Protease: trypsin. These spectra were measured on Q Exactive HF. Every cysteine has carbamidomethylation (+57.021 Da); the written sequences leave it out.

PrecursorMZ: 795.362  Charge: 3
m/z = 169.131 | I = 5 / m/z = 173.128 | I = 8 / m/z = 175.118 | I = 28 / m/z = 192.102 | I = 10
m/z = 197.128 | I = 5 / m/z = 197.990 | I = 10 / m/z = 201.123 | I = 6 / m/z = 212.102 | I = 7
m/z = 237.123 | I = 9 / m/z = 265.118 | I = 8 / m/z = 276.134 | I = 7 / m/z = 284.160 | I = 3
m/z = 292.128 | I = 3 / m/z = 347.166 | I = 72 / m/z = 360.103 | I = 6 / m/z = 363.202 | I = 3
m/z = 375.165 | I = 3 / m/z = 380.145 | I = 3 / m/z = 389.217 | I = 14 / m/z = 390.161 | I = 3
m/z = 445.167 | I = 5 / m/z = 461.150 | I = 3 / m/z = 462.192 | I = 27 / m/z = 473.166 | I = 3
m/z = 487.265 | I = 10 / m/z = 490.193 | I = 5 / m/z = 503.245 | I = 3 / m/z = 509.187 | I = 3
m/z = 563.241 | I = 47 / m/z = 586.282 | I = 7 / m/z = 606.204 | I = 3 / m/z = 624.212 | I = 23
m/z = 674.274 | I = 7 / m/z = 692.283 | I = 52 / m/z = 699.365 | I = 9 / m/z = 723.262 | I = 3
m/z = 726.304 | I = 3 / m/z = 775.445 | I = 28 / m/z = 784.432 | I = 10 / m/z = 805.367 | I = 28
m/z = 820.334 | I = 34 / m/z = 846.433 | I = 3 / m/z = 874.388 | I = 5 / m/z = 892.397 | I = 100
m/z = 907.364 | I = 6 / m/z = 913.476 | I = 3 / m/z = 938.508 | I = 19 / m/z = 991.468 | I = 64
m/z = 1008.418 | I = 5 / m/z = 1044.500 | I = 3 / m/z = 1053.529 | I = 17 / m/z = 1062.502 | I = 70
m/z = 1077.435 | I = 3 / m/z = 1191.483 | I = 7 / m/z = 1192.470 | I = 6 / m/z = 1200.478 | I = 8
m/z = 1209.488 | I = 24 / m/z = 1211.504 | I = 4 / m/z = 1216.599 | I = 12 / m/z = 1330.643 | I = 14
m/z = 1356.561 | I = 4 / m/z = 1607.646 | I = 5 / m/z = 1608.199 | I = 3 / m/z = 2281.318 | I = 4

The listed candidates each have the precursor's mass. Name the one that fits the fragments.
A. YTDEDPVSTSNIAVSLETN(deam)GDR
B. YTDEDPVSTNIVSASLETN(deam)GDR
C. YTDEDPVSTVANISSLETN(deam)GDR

Best fit: A
A count of matched b and y ions gives 17 for A, 14 for B and 14 for C.

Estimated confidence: almost certain
Annotation: PV-28 internal (169.131); SL-28 internal (173.128); y1 (175.118); PV internal (197.128); SL internal (201.123); a2 (237.123); b2 (265.118); PVS internal (284.160); y3 (347.166); DED internal (360.103); b3 (380.145); STSN internal (390.161); y4-17 (445.167); TDED internal (461.150); y4 (462.192); b4 (509.187); y5 (563.241); PVSTSN internal (586.282); b5-18 (606.204); b5 (624.212); y6-18 (674.274); y6 (692.283); y7 (805.367); b7 (820.334); y8-18 (874.388); y8 (892.397); b8 (907.364); y9 (991.468); b9 (1008.418); y10-18 (1044.500); y10 (1062.502); b10-18 (1077.435); b11-18 (1191.483); b11-17 (1192.470); b11 (1209.488)